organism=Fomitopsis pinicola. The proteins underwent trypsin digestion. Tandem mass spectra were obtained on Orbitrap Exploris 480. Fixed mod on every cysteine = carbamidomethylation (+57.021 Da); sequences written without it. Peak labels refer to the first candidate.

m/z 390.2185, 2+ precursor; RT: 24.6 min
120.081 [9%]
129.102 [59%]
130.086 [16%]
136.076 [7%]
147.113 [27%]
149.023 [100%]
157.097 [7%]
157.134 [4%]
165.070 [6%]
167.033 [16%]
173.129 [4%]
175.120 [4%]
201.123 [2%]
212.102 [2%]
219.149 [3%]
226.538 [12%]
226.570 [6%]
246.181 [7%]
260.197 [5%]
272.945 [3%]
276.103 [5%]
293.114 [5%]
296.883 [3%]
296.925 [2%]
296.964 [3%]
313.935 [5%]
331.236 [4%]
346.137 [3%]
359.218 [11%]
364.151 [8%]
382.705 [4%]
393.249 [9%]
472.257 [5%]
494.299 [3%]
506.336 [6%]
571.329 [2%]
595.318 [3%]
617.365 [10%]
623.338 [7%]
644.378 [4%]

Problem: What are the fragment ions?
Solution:
m/z 129.102: a2
m/z 130.086: y1-NH3
m/z 136.076: Imm-Y
m/z 147.113: y1
m/z 157.097: b2
m/z 260.197: y2
m/z 331.236: y3
m/z 346.137: int(EYA-H2O)
m/z 364.151: int(EYA)
m/z 494.299: y4
m/z 623.338: y5

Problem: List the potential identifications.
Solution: GVEYAIK, probability 99%